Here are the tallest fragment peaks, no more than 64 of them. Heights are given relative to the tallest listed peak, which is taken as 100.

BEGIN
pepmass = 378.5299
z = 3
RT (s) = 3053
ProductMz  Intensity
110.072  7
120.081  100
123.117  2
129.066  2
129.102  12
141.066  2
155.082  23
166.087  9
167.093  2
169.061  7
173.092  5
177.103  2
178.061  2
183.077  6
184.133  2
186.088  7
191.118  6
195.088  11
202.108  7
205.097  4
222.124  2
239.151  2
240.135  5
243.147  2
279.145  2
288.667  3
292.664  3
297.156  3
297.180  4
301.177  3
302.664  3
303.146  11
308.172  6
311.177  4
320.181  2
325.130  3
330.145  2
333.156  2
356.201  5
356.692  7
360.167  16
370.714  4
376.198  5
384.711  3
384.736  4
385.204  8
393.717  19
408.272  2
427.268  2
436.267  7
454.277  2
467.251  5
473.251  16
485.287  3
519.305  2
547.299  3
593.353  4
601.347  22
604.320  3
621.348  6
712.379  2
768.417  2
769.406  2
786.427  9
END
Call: EAFGQKIGHF
Certainty: firm, 99%
Chemical formula: C53H76N14O14
Theoretical neutral mass: 1132.5665 Da
Precursor error: +1.2 ppm
Bond coverage: 7 of 9
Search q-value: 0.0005
Taxon: Homo sapiens
Order not shown by the fragments: E1-A2, G4-Q5
Ions assigned:
166.087 → y1
303.146 → y2
360.167 → y3
473.251 → y4
601.347 → y5
301.177 → y5^2
786.427 → y7
393.717 → y7^2
467.251 → y8^2
292.664 → y5-17^2
712.379 → y6-17
356.692 → y6-17^2
769.406 → y7-17
385.204 → y7-17^2
183.077 → b2-18
330.145 → b3-18
173.092 → a2
167.093 → internal GH-28
177.103 → internal FG-28
186.088 → internal GQ
195.088 → internal GH
205.097 → internal FG
308.172 → internal IGH
333.156 → internal FGQ
427.268 → internal GQKI
436.267 → internal KIGH
110.072 → imm H
120.081 → imm F

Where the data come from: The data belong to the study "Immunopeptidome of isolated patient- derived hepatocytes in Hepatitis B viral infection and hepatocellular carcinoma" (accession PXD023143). The sample was obtained from Homo sapiens. Experimental condition: extract: HLA-I bound peptides (immunoprecipitation). The experiment did not involve protease digestion of the sample. Precursors were fragmented using HCD; instrument: Orbitrap Fusion Lumos.